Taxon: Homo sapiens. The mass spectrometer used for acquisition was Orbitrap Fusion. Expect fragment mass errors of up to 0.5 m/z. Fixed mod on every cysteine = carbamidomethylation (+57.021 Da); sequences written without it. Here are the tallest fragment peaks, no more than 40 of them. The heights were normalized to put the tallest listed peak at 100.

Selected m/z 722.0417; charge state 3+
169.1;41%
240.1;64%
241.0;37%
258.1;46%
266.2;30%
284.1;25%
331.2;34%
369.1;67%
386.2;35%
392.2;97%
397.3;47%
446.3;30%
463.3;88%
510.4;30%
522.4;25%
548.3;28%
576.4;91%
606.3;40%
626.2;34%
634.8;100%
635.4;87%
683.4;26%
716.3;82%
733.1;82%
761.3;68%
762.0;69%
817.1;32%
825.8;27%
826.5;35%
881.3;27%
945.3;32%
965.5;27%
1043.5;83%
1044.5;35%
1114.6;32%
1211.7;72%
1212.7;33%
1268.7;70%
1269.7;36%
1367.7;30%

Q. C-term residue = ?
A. Lysine (K).

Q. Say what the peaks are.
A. 284.1 = y2 +EK(+8.01), 1043.5 = y9, 522.4 = y9++, 1114.6 = y10 +A, 1211.7 = y11 +P, 606.3 = y11++, 1268.7 = y12 +G, 634.8 = y12++, 1367.7 = y13 +V, 733.1 = y14++ +P, 761.3 = y15++ +G, 825.8 = y16++ +E, 258.1 = b2 +QE, 386.2 = b3 +Q, 266.2 = y2-H2O, 240.1 = b2-H2O, 369.1 = b3-NH3, 683.4 = b6-NH3, 881.3 = y17-H2O++ or y17-NH3++, 716.3 = p-H2O+++, 1044.5 = y9 isotope, 1212.7 = y11 isotope, 1269.7 = y12 isotope

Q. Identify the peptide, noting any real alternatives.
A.
1. QEQQEGPVGPAPSR(+10.01)PALQEK(+8.01) | firm

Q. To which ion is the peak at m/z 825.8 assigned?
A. That's y16++ at m/z 825.8, in other words the last 16 residues (EGPVGPAPSRPALQEK), charge 2+.

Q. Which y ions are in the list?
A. y2, y9, y10, y11, y12, y13, y14, y15 and y16.